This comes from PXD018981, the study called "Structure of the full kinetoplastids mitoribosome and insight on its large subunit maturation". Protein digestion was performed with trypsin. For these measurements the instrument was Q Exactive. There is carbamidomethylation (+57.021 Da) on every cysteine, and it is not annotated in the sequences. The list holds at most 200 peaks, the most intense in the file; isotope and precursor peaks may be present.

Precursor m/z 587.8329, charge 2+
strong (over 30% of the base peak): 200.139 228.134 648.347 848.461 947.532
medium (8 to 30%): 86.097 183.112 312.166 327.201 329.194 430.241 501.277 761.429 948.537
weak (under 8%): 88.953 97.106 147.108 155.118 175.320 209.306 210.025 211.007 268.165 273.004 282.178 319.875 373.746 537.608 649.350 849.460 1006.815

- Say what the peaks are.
  329.194 -> y3 +PGR | 430.241 -> y4 +T | 501.277 -> y5 +A | 648.347 -> y6 +F | 761.429 -> y7 +L | 848.461 -> y8 +S | 947.532 -> y9 +V | 228.134 -> b2 +NI | 327.201 -> b3 +V | 312.166 -> y3-NH3 | 200.139 -> a2 | 86.097 -> imm. L/I | 649.350 -> y6 isotope | 849.460 -> y8 isotope | 948.537 -> y9 isotope

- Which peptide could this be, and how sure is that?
  NIVSLFATPGR, high, 99%

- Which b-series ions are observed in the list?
  b2 and b3.

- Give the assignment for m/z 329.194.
  m/z 329.194: y3, the last 3 residues (PGR), charge 1+.